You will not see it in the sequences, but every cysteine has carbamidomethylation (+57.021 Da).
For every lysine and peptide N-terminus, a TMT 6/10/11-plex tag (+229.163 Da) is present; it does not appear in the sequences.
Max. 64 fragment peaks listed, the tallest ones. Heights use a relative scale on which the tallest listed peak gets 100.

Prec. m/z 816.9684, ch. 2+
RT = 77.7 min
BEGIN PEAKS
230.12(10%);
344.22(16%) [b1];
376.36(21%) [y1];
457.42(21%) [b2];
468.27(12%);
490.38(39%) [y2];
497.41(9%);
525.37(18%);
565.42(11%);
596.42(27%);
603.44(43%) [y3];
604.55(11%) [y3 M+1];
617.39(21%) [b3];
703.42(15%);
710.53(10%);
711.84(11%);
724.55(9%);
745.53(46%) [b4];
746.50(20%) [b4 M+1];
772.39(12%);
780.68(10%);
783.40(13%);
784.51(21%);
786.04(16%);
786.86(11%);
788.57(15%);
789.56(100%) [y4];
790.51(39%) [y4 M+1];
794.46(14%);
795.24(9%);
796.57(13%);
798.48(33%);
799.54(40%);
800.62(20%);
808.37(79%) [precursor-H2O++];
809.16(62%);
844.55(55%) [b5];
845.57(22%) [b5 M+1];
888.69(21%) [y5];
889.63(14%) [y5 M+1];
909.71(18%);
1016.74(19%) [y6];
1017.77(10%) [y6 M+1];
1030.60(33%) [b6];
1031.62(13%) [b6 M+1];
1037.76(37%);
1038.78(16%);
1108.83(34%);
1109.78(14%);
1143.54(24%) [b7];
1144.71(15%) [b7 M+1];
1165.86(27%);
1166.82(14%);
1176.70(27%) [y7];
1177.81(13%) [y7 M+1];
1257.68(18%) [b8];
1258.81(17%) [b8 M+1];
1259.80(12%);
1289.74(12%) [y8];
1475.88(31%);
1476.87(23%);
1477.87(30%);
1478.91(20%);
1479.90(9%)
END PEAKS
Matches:
1. NLCQVWLNK: confident
Modifications: only the fixed ones; Elemental formula: C68[13C]8H123N17[15N]2O18S; Theoretical neutral mass: 1631.9223 Da; Order not fixed by the main ion series: none

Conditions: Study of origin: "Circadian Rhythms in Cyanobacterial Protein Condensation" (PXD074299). This one is from Synechococcus elongatus PCC 7942 = FACHB-805. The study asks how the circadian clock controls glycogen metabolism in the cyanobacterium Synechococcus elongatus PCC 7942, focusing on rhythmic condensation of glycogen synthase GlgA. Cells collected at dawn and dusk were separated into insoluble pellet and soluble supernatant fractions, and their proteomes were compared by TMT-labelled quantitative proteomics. Sample conditions: strain: PCC 7942; time: dusk; extract: soluble supernatant fraction. Proteins were cut into peptides with trypsin. Run on Orbitrap Fusion Lumos, fragmented with CID. Fragment tolerance: 0.5 m/z.